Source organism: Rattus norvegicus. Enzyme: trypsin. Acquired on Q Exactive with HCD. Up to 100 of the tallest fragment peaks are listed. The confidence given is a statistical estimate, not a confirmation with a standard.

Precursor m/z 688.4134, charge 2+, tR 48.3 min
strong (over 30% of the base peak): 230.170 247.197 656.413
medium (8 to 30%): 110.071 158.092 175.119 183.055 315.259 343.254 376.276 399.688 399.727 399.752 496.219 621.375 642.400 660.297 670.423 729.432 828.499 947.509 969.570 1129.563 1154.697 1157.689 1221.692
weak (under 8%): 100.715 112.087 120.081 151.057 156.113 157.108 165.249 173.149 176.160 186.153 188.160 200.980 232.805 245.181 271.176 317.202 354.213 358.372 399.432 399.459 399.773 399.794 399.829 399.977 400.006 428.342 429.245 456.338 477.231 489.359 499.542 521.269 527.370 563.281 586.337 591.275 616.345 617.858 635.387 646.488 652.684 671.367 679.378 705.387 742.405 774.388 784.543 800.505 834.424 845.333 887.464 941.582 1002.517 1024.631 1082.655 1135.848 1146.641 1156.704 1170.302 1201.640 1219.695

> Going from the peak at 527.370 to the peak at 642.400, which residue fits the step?
The step is 115.030; aspartate (D) has residue mass 115.027 and matches it.

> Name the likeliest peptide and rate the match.
[TMT6plex]-LIADSVLM[Oxidation]LR 0.99

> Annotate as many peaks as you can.
656.41 = prec-CH4SO^2, 230.17 = cleaved tag, 175.12 = y1, 343.25 = b1, 670.42 = y6-CH4SO, 969.57 = y9-CH4SO, 158.09 = y1-NH3, 828.50 = b6, 729.43 = b5, 642.40 = b4, 315.26 = a1, 456.34 = b2, 941.58 = b7, 800.51 = a6, 271.18 = y2-NH3, 527.37 = b3, 112.09 = immonium R-NH3, 428.34 = a2, 157.11 = y1-H2O

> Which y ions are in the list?
y1.

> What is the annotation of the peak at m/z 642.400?
m/z 642.400, ion b4, the first 4 residues (LIAD), charge 1+.